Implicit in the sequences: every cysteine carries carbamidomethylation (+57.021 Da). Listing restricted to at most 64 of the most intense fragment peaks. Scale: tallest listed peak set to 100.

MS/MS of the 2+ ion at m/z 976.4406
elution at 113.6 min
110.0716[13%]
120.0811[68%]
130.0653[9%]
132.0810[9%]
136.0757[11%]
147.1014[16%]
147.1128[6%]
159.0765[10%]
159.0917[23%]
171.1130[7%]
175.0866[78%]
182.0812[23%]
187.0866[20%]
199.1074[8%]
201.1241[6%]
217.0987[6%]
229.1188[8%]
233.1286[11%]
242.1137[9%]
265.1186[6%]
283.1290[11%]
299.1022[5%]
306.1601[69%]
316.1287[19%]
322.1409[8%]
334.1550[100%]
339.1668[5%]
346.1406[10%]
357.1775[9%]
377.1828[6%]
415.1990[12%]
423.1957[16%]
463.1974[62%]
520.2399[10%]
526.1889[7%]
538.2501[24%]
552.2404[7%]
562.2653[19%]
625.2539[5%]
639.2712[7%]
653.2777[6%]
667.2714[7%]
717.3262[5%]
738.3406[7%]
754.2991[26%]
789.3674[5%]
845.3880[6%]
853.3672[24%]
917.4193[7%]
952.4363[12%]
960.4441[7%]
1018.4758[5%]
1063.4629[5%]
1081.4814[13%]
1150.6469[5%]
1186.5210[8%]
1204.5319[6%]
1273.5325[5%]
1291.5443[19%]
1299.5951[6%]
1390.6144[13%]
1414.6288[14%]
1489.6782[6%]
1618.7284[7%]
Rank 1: FWEVVSDEHGIDPTGTY
Match confidence: 0.99
Mods: none
Organism: Chlamydomonas reinhardtii
Measured neutral mass: 1950.867 Da
Termini: one end was not made by the enzyme
Order not shown by the fragments: F1-W2, S6-E8, H9-G10, P13-G15
Peak labels: 182.0812 is y1; 283.1290 is y2; 538.2501 is y5; 653.2777 is y6; 960.4441 is y9; 1291.5443 is y12; 1390.6144 is y13; 1489.6782 is y14; 1618.7284 is y15; 334.1550 is b2; 463.1974 is b3; 562.2653 is b4; 1186.5210 is b10; 1299.5951 is b11; 1414.6288 is b12; 265.1186 is y2-H2O; 322.1409 is y3-H2O; 520.2399 is y5-H2O; 1273.5325 is y12-H2O; 845.3880 is b7-H2O; 306.1601 is a2; 159.0765 is TG internal; 171.1130 is GI internal; 199.1074 is PT internal; 201.1241 is EV-CO internal; 229.1188 is EV internal; 316.1287 is WE internal; 357.1775 is PTGT internal; 415.1990 is WEV internal; 423.1957 is HGID internal; 110.0716 is imm(H); 120.0811 is imm(F); 136.0757 is imm(Y); 159.0917 is imm(W)

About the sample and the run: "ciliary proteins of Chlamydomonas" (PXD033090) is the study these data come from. In terms of species, the sample is from Chlamydomonas reinhardtii. Recorded for this sample: strain: 21gr (CC-1690, mt+); genotype: wild type; material: cilia. Digestion protease: trypsin. The mass spectrometer used was Q Exactive HF, with HCD as the fragmentation method.